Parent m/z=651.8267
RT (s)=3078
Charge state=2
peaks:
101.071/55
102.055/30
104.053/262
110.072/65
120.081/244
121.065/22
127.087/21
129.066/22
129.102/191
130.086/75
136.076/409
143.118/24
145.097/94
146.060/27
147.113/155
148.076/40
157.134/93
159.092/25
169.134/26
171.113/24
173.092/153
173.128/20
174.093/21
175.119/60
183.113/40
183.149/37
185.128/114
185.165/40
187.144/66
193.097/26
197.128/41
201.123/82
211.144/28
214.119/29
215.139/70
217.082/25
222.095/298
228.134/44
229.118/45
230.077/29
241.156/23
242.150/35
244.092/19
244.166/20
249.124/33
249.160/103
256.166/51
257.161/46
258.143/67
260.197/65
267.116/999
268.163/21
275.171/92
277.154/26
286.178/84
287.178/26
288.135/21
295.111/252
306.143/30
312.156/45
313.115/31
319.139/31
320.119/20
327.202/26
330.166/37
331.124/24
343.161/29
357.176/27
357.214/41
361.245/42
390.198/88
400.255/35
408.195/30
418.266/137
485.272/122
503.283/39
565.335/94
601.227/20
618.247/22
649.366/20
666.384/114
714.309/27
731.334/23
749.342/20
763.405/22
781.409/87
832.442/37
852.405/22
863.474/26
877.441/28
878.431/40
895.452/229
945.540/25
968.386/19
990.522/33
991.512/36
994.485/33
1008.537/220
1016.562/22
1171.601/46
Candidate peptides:
#1 MYLNDTFGTLK (99%)
Modifications: none
Matched intensity: 61%
Backbone bonds with an ion: 10 of 10
Residues the ladder does not order: none
Ions assigned: 267.116 (a2), 136.076 (Y immonium), 104.053 (M immonium), 295.111 (b2), 120.081 (F immonium), 895.452 (y8), 1008.537 (y9), 129.102 (y1-H2O), 147.113 (y1), 418.266 (y4), 666.384 (y6), 249.160 (int(YL-CO)), 565.335 (y5), 781.409 (y7), 130.086 (y1-NH3), 215.139 (int(TL)), 187.144 (int(TL-CO)), 260.197 (y2), 1171.601 (y10), 228.134 (int(LN)), 361.245 (y3), 197.128 (int(TL-H2O)), 878.431 (y8-NH3), 991.512 (y9-NH3), 400.255 (y4-H2O), 249.124 (int(TF)), 990.522 (y9-H2O), 313.115 (int(NDT-H2O)), 306.143 (int(TFG)), 408.195 (b3), 230.077 (int(ND)), 343.161 (int(LND)), 877.441 (y8-H2O), 277.154 (int(YL)), 217.082 (int(DT)), 331.124 (int(NDT)), 763.405 (y7-H2O), 288.135 (int(TFG-H2O))

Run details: Biological source: Drosophila melanogaster. Ovaries from about 100 w1118 flies lysed in RIPA buffer, Nxf3 immunoprecipitated with an antibody on protein A/G magnetic beads, trypsin-digested on beads, analysed on a Q Exactive HF and searched with SequestHT in Proteome Discoverer 2.2. Recorded for this sample: strain: w1118; material: ovary; genotype: wild type (control); time: 3-5 days old; treatment: Nxf3 immunoprecipitation; extract: anti-Nxf3 immunoprecipitate, on-bead trypsin digest. Cleaved with trypsin. For these measurements the instrument was Q Exactive HF and fragmentation was done by HCD.